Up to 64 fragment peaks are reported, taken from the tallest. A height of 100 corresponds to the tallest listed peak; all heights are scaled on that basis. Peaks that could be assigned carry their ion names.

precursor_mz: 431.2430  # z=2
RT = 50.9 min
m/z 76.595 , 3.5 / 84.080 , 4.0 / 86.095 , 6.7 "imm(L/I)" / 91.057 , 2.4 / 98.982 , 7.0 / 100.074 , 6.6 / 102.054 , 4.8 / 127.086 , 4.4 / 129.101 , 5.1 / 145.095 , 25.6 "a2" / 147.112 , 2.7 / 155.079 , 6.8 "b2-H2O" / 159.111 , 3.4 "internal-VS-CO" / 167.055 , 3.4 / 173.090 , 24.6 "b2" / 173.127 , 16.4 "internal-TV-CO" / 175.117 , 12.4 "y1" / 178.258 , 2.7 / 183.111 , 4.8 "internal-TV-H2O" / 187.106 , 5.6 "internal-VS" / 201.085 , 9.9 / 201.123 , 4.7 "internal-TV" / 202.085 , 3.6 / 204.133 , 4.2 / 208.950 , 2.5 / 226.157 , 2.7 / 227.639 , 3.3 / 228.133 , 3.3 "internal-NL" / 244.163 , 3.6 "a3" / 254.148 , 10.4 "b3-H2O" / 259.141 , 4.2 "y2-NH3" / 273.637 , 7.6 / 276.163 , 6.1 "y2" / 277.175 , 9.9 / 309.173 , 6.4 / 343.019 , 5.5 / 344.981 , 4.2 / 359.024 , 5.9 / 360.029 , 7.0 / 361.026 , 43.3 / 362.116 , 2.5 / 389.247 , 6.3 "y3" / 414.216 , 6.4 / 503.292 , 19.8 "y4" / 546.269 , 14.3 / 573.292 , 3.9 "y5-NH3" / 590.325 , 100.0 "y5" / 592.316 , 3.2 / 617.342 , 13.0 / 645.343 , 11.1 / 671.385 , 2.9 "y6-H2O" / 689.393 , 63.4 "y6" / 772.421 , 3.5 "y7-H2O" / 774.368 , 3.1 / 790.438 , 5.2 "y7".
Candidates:
* ATVSNLTR | very strong
Error: -0.2 ppm; Matched intensity: 61%; Bonds covered: 7 of 7; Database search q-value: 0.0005; Precursor neutral mass: 860.471 Da; Specificity: one end was not made by the enzyme; Stretches of unproven order: none

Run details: Sample conditions: organism: Saccharomyces cerevisiae. The peptides come from proteins digested with trypsin. How were the ions fragmented? By HCD.